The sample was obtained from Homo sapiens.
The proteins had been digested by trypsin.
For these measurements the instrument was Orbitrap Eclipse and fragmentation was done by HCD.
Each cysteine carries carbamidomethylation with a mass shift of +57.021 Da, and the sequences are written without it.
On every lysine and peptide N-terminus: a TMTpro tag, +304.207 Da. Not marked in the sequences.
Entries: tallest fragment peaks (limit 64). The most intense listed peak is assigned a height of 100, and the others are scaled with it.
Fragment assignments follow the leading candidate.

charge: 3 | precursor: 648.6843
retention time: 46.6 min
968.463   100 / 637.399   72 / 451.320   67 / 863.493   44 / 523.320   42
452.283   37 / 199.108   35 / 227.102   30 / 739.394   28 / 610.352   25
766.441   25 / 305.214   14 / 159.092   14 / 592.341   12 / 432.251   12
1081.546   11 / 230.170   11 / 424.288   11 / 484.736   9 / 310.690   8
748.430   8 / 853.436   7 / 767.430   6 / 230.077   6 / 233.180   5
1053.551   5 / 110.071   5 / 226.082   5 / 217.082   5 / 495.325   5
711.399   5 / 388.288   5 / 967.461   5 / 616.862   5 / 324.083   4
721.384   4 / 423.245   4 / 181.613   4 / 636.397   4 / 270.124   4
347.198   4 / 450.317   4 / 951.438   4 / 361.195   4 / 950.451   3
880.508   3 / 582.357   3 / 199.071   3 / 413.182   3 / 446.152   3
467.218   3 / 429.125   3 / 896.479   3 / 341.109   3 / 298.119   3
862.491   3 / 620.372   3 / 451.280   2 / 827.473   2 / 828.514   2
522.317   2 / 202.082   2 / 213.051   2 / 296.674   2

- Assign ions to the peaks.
  451.320 -> y1+ +K; 637.399 -> y2+ +W; 766.441 -> y3+ +E; 863.493 -> y4+ +P; 432.251 -> y4++; 452.283 -> b1+ +F; 523.320 -> b2+ +A; 610.352 -> b3+ +S; 739.394 -> b4+ +E; 853.436 -> b5+ +N; 968.463 -> b6+ +D; 1081.546 -> b7+ +L; 620.372 -> y2-NH3+; 310.690 -> y2-NH3++; 748.430 -> y3-H2O+; 423.245 -> y4-H2O++; 592.341 -> b3-H2O+; 721.384 -> b4-H2O+; 950.451 -> b6-H2O+; 951.438 -> b6-NH3+; 424.288 -> a1+; 495.325 -> a2+; 582.357 -> a3+; 711.399 -> a4+; 1053.551 -> a7+; 199.071 -> internal SE-H2O; 199.108 -> internal PE-CO; 202.082 -> internal ND-CO; 217.082 -> internal SE; 227.102 -> internal PE; 230.077 -> internal ND; 413.182 -> internal PEW; 446.152 -> internal SEND; 159.092 -> immonium W; 305.214 -> whole tag

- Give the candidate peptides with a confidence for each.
  FASENDLPEWK, probability 0.99

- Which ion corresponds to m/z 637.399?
  m/z 637.399 represents y2+, namely the last 2 residues (WK), charge 1+.

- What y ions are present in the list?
  y1, y2, y3 and y4.